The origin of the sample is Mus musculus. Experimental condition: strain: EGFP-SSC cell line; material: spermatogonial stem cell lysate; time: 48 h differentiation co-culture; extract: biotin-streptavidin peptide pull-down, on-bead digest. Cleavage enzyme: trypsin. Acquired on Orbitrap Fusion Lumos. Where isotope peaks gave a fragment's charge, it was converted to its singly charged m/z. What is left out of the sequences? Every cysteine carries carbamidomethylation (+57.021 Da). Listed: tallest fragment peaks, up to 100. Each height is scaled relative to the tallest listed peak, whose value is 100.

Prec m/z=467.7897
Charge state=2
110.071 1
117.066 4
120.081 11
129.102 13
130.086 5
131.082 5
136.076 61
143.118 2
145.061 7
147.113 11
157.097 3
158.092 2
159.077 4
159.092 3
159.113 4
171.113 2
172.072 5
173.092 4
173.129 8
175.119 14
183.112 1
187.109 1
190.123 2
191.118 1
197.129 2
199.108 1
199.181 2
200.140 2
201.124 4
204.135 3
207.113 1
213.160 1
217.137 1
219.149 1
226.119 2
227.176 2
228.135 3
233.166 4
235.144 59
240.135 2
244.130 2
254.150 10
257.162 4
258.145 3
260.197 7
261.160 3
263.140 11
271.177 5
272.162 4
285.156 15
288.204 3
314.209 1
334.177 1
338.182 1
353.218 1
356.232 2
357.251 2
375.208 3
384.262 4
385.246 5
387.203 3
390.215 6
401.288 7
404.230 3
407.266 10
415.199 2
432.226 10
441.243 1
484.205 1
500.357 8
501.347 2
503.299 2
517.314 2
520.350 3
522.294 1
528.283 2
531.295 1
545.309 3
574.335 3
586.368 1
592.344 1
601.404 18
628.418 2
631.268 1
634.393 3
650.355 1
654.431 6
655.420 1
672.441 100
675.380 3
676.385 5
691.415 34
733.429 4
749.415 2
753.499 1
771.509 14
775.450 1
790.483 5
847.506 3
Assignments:
- y1, 175.119
- y2, 288.204
- y3, 401.288
- y4, 500.357
- y5, 601.404
- y6, 672.441
- y7, 771.509
- b2, 263.140
- b3, 334.177
- y1-NH3, 158.092
- y2-NH3, 271.177
- y3-NH3, 384.262
- y6-H2O, 654.431
- y6-NH3, 655.420
- y7-H2O, 753.499
- a2, 235.144
- int. VA-CO, 143.118
- int. VA, 171.113
- int. AT, 173.092
- int. TV-CO, 173.129
- int. TV-H2O, 183.112
- int. LL-CO, 199.181
- int. TV, 201.124
- int. VL, 213.160
- int. LL, 227.176
- int. VAT-H2O, 254.150
- int. VAT, 272.162
- int. TVL, 314.209
- int. ATVL, 385.246
- imm(Y), 136.076
Rank 1: YVATVLLR, firm, 99%
Modifications: none | Cleavages seen: 7 of 7 | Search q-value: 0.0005 | Neutral mass: 933.565 Da | Residues whose order the peaks leave open: none